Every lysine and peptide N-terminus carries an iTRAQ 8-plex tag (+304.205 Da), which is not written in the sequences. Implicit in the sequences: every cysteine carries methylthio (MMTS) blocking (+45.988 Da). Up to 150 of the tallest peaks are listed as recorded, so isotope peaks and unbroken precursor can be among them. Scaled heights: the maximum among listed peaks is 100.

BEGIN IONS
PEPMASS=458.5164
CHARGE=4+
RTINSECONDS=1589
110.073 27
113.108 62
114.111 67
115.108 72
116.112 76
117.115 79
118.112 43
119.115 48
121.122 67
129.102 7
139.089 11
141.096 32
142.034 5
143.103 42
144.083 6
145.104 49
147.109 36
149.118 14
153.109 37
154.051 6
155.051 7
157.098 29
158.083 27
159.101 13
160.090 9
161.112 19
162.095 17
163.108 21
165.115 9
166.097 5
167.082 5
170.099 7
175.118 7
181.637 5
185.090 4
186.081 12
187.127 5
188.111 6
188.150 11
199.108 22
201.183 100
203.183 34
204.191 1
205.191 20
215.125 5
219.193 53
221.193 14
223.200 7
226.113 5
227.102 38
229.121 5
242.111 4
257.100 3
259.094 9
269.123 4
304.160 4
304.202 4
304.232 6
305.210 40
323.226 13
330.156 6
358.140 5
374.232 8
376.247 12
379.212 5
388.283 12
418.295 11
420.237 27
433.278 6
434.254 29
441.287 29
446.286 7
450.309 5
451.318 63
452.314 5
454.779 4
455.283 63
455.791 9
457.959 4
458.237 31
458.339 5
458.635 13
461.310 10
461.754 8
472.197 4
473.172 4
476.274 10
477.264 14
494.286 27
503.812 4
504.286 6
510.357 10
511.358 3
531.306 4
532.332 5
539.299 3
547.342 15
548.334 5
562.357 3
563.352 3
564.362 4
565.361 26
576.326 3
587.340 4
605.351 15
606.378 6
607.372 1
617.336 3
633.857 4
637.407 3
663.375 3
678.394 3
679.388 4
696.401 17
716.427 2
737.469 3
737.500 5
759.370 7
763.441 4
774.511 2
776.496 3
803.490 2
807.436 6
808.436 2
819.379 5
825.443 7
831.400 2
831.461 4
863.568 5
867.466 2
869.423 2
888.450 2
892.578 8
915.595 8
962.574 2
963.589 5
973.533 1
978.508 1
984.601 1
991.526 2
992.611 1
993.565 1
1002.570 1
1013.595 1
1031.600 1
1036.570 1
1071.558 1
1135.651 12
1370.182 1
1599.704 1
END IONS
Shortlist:
#1 DGKPEMNK, probability 99%
Calculated mass: 1830.0437 Da | Mass error: -4.0 ppm | Explained intensity: 39% | From protein: Unconventional myosin-VI (MYO6, Q9UM54) | Location: 862-869 | Order not fixed by the main ion series: none
Assigned peaks: 451.318 (y1); 565.361 (y2); 696.401 (y3); 825.443 (y4); 461.754 (y5²⁺); 420.237 (b1); 477.264 (b2); 455.283 (b3²⁺); 503.812 (b4²⁺); 1135.651 (b5); 633.857 (b6²⁺); 548.334 (y2-NH3); 678.394 (y3-H2O); 807.436 (y4-H2O); 446.286 (b3-H2O²⁺); 305.210 (whole tag); 113.108 (reporter ion); 114.111 (reporter ion); 115.108 (reporter ion); 116.112 (reporter ion); 117.115 (reporter ion); 118.112 (reporter ion); 119.115 (reporter ion); 121.122 (reporter ion); 808.436 (y4-H2O isotope)

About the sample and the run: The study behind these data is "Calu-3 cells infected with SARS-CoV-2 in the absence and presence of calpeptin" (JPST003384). Biological source: Homo sapiens. Experimental condition: strain: Calu-3; material: cells. The enzyme used for digestion was trypsin. Recorded on TripleTOF 5600.